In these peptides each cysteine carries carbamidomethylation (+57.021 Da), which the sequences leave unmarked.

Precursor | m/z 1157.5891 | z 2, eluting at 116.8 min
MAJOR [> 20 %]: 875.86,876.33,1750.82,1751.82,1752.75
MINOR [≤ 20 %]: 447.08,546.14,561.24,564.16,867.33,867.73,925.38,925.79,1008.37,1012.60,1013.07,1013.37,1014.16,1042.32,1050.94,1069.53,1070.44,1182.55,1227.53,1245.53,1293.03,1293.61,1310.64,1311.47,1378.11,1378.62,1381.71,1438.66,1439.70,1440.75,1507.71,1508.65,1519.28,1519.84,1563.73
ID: VDYSVPSQGAQIFFDVFGIPK
How sure: 90%
Monoisotopic mass: 2313.1681 Da
Cleavages seen: 9 of 20
Labelled peaks:
447.08  b4-H2O
546.14  b5-H2O
561.24  y5
564.16  b5
875.86  y16 2+
876.33  b8
925.79  y17 2+
1050.94  y19 2+
1069.53  y9
1070.44  y9 13C
1182.55  y10
1227.53  b12-H2O
1245.53  b12
1293.61  y11-NH3
1310.64  y11
1381.71  y12
1438.66  y13
1439.70  y13 13C
1750.82  y16
1751.82  y16 13C

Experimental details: Source organism: Rhizobium cf. leguminosarum. Conditions of this sample: material: whole cell lysate; treatment: sulfoquinovose. Peptides were generated by digestion with trypsin. Which instrument and fragmentation? LTQ Orbitrap Elite and CID. Expect fragment mass errors of up to 0.5 m/z.